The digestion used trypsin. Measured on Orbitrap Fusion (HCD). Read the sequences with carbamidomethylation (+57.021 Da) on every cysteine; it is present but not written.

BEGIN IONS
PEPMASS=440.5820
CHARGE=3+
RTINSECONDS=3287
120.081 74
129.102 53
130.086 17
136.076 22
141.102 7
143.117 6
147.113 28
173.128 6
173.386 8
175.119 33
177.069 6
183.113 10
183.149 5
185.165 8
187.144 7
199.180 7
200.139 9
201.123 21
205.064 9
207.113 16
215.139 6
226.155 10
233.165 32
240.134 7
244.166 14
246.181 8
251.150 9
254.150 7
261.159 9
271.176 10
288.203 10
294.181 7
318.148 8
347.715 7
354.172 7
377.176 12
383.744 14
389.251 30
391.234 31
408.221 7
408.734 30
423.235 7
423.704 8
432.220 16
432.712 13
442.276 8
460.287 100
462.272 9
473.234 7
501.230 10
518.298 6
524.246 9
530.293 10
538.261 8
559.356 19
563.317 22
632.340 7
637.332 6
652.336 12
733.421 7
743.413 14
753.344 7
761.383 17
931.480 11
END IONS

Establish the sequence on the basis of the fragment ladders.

The precursor ion (m/z 440.5820, charge 3+) has a neutral mass of 1318.724 Da.

The y ladder begins at 19.018 (water plus a proton) and is read from the C-terminus:
y1 175.119: +156.101 = R
y2 288.203: +113.084 = L/I
y4 460.287: +172.084 = maybe A + T; order not shown
y5 559.356: +99.069 = V
Subtract the last y ion from the whole peptide (MH+): 760.38 = a gap of unknown composition

b ions: N-terminus first, starting mass one proton (1.007):
b2 261.159: +260.152 = maybe F + L/I; order not shown
b3 389.251: +128.092 = K
b4 518.298: +129.047 = E
b5 632.340: +114.042 = N
b6 761.383: +129.043 = E
b8 931.480: +170.097 = maybe A + V, or G + L/I; order not shown
Spacing between the final b ion and MH+ minus water: 370.24 = a gap of unknown composition

Across the two ladders, b 931.480 to the complement of y 460.287: 71.03 = A
Across the two ladders, b 931.480 to the complement of y 288.203: 101.06 = T

The steps fix <260.152>KENEVATLR, where a mass stands for residues that they leave open. L = Leu or Ile.

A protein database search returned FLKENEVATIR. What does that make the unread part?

- FL: calculated 260.152, observed 260.152
Total: 1318.725 Da calculated, 1318.724 Da from the precursor.

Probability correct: 99%
Peak labels: y1 175.12, y2 288.20, y4 460.29, y5 559.36, y9++ 530.29, b2 261.16, b3 389.25, b4 518.30, b5 632.34, b6 761.38, b8 931.48, y2-NH3 271.18, y4-H2O 442.28, a2 233.17, KENE internal 501.23, Imm-F 120.08